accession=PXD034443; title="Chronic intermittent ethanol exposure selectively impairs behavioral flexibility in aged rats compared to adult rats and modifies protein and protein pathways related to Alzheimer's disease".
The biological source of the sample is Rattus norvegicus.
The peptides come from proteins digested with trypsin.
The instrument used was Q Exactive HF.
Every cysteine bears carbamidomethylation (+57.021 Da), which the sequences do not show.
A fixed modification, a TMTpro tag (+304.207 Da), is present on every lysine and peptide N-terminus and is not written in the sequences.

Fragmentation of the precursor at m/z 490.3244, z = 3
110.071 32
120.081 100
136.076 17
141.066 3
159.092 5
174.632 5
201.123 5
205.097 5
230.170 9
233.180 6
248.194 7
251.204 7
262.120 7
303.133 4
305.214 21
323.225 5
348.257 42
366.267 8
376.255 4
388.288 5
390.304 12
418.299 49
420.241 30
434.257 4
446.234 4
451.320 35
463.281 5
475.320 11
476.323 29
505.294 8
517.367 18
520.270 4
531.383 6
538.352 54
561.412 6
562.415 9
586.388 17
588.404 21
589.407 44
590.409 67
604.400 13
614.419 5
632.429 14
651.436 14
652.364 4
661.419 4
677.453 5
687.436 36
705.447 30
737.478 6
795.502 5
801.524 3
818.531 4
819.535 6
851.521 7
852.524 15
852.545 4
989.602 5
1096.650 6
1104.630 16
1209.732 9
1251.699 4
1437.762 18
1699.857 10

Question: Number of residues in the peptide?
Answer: 8 amino acid residues.

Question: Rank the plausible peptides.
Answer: LVSTLISK, almost certain, 99%

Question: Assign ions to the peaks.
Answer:
mz,ion
305.214,whole tag
390.304,a1
418.299,b1
451.320,y1
517.367,b2
538.352,y2
586.388,b3-H2O
604.400,b3
651.436,y3
677.453,a4
687.436,b4-H2O
705.447,b4
818.531,b5

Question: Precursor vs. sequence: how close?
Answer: By calculation the m/z is 490.3247, which means an error of -0.5 ppm.

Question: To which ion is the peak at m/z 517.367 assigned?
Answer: The ion b2 accounts for m/z 517.367: the first 2 residues (LV), charge 1+.

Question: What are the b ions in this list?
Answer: b1, b2, b3, b4 and b5.

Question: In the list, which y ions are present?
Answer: y1, y2 and y3.